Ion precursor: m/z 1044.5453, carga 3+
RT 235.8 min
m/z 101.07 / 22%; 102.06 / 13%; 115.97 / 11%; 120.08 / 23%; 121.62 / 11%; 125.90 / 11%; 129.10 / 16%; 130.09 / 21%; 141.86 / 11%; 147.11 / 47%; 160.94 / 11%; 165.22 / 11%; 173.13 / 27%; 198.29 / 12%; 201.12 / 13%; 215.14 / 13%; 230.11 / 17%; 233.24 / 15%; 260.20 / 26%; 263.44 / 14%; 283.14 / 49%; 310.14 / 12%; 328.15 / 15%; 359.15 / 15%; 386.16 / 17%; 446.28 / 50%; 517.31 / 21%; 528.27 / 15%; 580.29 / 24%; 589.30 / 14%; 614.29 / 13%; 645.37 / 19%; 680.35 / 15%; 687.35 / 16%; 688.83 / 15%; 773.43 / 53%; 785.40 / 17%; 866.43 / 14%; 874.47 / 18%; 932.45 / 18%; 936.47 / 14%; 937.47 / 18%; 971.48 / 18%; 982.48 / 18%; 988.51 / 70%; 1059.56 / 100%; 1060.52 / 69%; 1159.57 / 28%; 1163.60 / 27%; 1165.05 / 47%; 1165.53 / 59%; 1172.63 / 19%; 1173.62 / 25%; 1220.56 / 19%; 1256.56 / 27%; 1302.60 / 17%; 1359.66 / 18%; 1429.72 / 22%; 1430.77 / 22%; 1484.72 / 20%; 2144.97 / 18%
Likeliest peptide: SIPGQFTGSTGVQVLTQEQLANTGAQAWIK isolated at M+1
Match probability: 90%
Other contenders: none found
Modified residues: none
Chemical formula: C138H220N38O45
Calculated monoisotopic mass: 3129.6095 Da
Matched intensity: 50%
From protein: Protein SON (SON, P18583)
Residues: 2265-2294
Order not fixed by the main ion series: S1-I2, P3-Q17, E18-Q19, G24-A25
Peak assignments: 101.07 is Imm-Q, 102.06 is Imm-E, 120.08 is Imm-F, 129.10 is y1-H2O, 130.09 is y1-NH3, 147.11 is y1, 173.13 is a2, 201.12 is b2, 230.11 is internal-TGA, 260.20 is y2, 283.14 is internal-PGQ, 359.15 is internal-TQE, 386.16 is internal-QEQ, 446.28 is y3, 517.31 is y4, 645.37 is y5, 773.43 is y7, 874.47 is y8, 971.48 is y9-NH3, 988.51 is y9, 1059.56 is y10, 1163.60 is y22-NH3^2+, 1172.63 is y11, 1429.72 is y13

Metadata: This one is from Homo sapiens. Sample details: fraction: 03. These are HCD spectra.